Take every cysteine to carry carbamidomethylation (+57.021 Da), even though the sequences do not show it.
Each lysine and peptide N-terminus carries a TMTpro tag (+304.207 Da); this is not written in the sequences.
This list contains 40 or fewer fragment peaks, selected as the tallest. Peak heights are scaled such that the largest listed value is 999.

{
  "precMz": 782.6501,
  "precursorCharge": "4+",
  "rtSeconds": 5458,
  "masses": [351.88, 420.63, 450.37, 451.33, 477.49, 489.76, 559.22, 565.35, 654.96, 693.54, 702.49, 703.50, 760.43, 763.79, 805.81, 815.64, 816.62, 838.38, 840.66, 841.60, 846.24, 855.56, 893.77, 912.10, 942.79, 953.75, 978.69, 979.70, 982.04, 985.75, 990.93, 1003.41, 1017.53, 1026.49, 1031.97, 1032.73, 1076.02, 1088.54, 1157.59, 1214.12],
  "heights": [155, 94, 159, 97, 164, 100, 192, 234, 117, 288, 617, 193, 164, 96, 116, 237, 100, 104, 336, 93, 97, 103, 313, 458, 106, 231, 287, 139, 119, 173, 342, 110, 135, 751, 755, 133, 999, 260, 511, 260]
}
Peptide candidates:
- DSSVFILGNTDRPDASAVYLHDFQR (confident)
PTMs: only the fixed ones | Chemical formula: C132[13C]7H212N36[15N]2O44 | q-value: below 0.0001 | Neutral mass: 3126.571 Da
Fragment ions: b18++ 1076.02; y18++ 1031.97; b17++ 1026.49; y5 702.49; b19++ 1157.59; b16++ 990.93; b5 840.66; b22+++ 893.77; b4 693.54; y7 978.69; b20++ 1214.12; y6 815.64; y4 565.35; b6 953.75; y5 M+1 703.50; y14+++ 559.22; y3 450.37; y5++ 351.88; y7 M+1 979.70; b12++ 805.81; y17++ 1003.41; b23+++ 942.79; y14++ 838.38; b21+++ 855.56; y6 M+1 816.62; y20+++ 763.79; b5 M+1 841.60

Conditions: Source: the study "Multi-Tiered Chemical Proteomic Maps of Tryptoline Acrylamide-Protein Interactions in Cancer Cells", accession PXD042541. organism=Homo sapiens. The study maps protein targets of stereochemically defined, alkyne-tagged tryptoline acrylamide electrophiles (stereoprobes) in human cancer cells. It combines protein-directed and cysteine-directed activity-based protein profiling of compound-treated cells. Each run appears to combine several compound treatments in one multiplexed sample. Experimental condition: strain: Ramos; material: cells. Protein digestion was performed with trypsin. Fragment ions were generated by CID. MS2 resolution: low (0.5 m/z tolerance).